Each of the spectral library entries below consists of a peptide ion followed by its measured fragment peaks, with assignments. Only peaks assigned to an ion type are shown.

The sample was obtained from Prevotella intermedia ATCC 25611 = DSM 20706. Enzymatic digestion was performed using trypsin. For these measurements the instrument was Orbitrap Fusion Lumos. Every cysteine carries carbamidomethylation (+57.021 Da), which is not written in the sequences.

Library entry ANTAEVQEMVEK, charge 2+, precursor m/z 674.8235
129.10	46	y1-18
147.11	67	y1
169.06	28	b2-17
186.09	72	b2
258.15	26	y2-18
269.12	91	b3-18
276.16	51	y2
284.12	26	int(TAE-18)
287.13	28	b3
302.13	38	int(TAE)
375.22	52	y3
506.27	49	y4
763.36	66	y6
862.44	100	y7
991.47	93	y8
1062.51	64	y9
1163.56	31	y10
Confidence: 99%

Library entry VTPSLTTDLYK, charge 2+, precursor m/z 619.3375
86.10	100	immonium L/I
129.10	42	y1-18
136.08	51	immonium Y
147.11	37	y1
173.13	48	a2
183.11	20	b2-18
201.12	30	b2
310.18	19	y2
519.28	80	y9^2
740.38	42	y6
853.46	33	y7
940.50	60	y8
1037.55	46	y9
Confidence: 99%

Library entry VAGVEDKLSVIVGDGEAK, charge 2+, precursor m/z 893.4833
129.10	90	y1-18
147.11	34	y1
157.10	32	int(GV)
171.11	30	b2
218.15	61	y2
228.13	98	b3
244.13	20	int(DK)
299.21	50	a4
327.20	22	b4
404.21	67	y4
519.24	19	y5
576.26	100	y6
675.33	78	y7
788.42	59	y8
794.44	27	b8-18
808.43	23	y16^2
812.45	34	b8
843.95	26	y17^2
887.48	32	y9
899.48	23	b9
974.52	97	y10
998.55	24	b10
1087.60	75	y11
1111.64	20	b11
1215.69	32	y12
1330.72	25	y13
1459.77	34	y14
Confidence: 99%

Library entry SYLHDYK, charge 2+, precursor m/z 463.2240
84.08	22	immonium K-17
86.10	34	immonium L/I
110.07	29	immonium H
129.10	45	y1-18
130.09	26	y1-17
136.08	30	immonium Y
147.11	41	y1
223.11	100	a2
251.10	21	b2
251.15	13	int(LH)
253.09	40	int(HD)
292.17	5	y2-18
310.18	36	y2
366.18	27	int(LHD)
416.16	5	int(HDY)
425.20	16	y3
501.25	5	b4
529.24	8	int(YLHD)
544.25	4	y4-18
562.26	20	y4
616.27	9	b5
675.34	19	y5
Confidence: 99%

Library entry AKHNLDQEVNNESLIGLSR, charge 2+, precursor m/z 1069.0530
110.07	76	immonium H
175.12	69	y1
200.14	34	b2
252.11	66	int(HN)
319.19	53	b3-18
432.26	56	y4
480.22	53	int(HNLD)
545.34	33	y5
679.35	36	b6
960.48	34	y17-18^2
969.48	47	y17^2
969.99	68	y17^2 13C
1060.54	55	p-17^2
1102.59	44	y10
1103.59	44	y10 13C
1201.66	71	y11
1330.69	43	y12
1441.74	49	y13-17
1458.75	100	y13
1573.78	81	y14
1686.86	53	y15
1800.91	86	y16
Confidence: 99%

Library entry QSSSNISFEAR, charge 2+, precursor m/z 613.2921
86.10	48	immonium L/I
120.08	33	immonium F
175.12	61	y1
188.10	24	a2
198.09	24	b2-18
216.10	100	b2
246.16	49	y2
522.26	26	y4
591.29	24	y5-18
604.29	28	p-18^2
609.30	55	y5
722.39	32	y6
923.47	21	y8
1010.49	31	y9
Confidence: 99%